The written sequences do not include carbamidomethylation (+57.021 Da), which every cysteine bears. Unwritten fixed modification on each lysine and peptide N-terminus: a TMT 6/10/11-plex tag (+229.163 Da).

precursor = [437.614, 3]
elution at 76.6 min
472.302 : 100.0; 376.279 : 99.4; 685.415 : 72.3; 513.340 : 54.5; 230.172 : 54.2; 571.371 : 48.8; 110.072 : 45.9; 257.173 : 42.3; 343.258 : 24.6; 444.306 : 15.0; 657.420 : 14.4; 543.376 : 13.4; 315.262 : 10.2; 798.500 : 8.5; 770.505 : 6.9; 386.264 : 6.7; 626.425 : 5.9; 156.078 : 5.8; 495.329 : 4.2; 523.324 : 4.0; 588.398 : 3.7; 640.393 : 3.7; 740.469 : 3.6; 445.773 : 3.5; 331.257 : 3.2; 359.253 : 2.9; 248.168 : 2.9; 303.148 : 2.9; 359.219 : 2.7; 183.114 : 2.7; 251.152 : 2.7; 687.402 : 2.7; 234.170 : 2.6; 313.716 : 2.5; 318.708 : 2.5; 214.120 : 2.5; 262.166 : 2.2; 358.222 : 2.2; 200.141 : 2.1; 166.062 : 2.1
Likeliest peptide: LEVNLHK
Match confidence: 0.99
Formula: C54[13C]8H105N13[15N]2O15
Monoisotopic mass: 1309.8124 Da
Matched intensity: 92%
Bonds covered: 6 of 6
Protein match: Anaerobic ribonucleoside-triphosphate reductase (Dhaf_0351, B8G1P5)
Observed mass: 1309.820 Da
Annotated peaks: 110.07 [immonium H], 214.12 [int(VN)], 230.17 [intact tag], 251.15 [int(LH)], 257.17 [y(2)²⁺], 313.72 [y(3)²⁺], 315.26 [a(1)], 343.26 [b(1)], 359.25 [y(1)-NH3], 376.28 [y(1)], 444.31 [a(2)], 472.30 [b(2)], 495.33 [y(2)-H2O], 513.34 [y(2)], 543.38 [a(3)], 571.37 [b(3)], 626.43 [y(3)], 657.42 [a(4)], 685.42 [b(4)], 740.47 [y(4)], 770.51 [a(5)], 798.50 [b(5)]

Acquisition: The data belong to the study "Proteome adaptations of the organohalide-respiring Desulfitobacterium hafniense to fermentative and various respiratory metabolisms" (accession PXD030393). Sample: Desulfitobacterium hafniense DCB-2. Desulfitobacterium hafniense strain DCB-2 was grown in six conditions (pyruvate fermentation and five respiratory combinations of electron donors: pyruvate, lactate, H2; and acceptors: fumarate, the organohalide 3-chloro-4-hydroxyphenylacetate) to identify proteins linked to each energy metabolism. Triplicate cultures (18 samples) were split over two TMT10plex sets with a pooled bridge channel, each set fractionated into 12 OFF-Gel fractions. Protease for the digest: trypsin. Instrument and fragmentation method: Orbitrap Fusion Lumos, HCD.